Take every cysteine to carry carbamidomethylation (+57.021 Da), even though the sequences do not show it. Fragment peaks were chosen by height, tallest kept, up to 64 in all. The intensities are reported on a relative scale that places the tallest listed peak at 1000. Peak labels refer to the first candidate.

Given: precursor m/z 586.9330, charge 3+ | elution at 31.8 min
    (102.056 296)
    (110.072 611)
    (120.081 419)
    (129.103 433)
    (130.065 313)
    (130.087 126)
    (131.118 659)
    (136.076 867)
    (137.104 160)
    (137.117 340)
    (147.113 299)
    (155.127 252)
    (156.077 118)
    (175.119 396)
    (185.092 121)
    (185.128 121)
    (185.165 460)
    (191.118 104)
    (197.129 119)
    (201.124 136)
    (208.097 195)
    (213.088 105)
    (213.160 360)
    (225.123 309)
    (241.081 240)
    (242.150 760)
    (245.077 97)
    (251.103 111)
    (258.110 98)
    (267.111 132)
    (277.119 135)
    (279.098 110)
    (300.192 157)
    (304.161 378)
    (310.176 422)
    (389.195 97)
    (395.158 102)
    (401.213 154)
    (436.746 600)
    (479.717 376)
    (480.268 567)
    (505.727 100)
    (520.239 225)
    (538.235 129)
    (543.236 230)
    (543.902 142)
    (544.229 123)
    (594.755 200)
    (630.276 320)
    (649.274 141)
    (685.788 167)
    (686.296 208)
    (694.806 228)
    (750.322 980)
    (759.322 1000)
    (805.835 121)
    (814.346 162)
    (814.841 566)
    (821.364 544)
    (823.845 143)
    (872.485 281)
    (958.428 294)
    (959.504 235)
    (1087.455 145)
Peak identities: 175.12: y1, 304.16: y2, 520.24: y4, 649.27: y5, 750.32: y6, 821.36: y7, 958.43: y8, 479.72: y8 2+, 1087.46: y9, 544.23: y9 2+, 594.76: y10 2+, 630.28: y11 2+, 694.81: y12 2+, 759.32: y13 2+, 242.15: b2, 208.10: y3-H2O 2+, 685.79: y12-H2O 2+, 686.30: y12-NH3 2+, 814.35: y14-H2O 2+, 814.84: y14-NH3 2+, 225.12: b2-NH3, 258.11: internal-QQ[+0.9840], 267.11: internal-EH, 102.06: imm E, 110.07: imm H
Best match: LQQ[+0.9840]EATEHATESEER (prob. 0.99)
Mods: deamidation on Q3
Molecular formula: C70H111N21O32
Precursor error: +3.8 ppm
Share of listed intensity explained: 48%
Neutral mass: 1757.777 Da

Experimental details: Species sampled: Homo sapiens. Sample details: material: formalin-fixed paraffin-embedded tumor tissue; clinical group: diffuse large B-cell lymphoma; mixed: patient tumor and super-SILAC cell line standard; extract: tryptic peptides, strong anion exchange fractionation. Protein digestion was performed with trypsin. Frag. method: HCD.